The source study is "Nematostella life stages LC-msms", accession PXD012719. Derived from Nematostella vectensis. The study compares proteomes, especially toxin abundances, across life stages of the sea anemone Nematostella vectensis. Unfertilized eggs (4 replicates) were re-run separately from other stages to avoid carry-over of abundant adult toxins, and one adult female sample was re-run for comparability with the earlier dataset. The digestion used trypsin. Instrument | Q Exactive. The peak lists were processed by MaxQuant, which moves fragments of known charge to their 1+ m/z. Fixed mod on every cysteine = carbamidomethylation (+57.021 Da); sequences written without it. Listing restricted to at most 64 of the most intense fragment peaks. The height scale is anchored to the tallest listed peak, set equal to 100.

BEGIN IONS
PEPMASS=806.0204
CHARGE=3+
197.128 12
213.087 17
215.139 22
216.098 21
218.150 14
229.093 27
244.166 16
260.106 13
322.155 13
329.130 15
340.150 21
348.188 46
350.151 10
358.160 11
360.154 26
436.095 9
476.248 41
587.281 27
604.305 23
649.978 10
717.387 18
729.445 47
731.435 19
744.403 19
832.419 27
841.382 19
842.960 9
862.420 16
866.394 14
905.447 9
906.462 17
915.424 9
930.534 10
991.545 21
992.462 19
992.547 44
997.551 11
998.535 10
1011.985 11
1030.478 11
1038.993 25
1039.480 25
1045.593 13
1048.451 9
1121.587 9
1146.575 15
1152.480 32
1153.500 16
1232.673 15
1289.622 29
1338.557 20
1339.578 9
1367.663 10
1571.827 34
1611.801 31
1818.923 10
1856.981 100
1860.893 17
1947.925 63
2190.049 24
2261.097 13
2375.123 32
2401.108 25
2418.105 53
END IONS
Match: SQNTLNAWYWCCDIQGAGSGK (99%)
PTMs: only the fixed ones
Elemental formula: C103H150N30O34S2
Monoisotopic mass: 2415.0372 Da
Precursor mass error: +0.9 ppm
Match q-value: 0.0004
Source protein: Amidase domain-containing protein (NEMVEDRAFT_v1g188563, A7SDJ7)
Organism: Nematostella vectensis
Observed mass: 2415.039 Da
Annotated peaks: b2 216.098, y4 348.188, internal CCD 436.095, y6 476.248, y7-NH3 587.281, y7 604.305, y8 717.387, y9 832.419, b8 915.424, y11 1152.480, y12 1338.557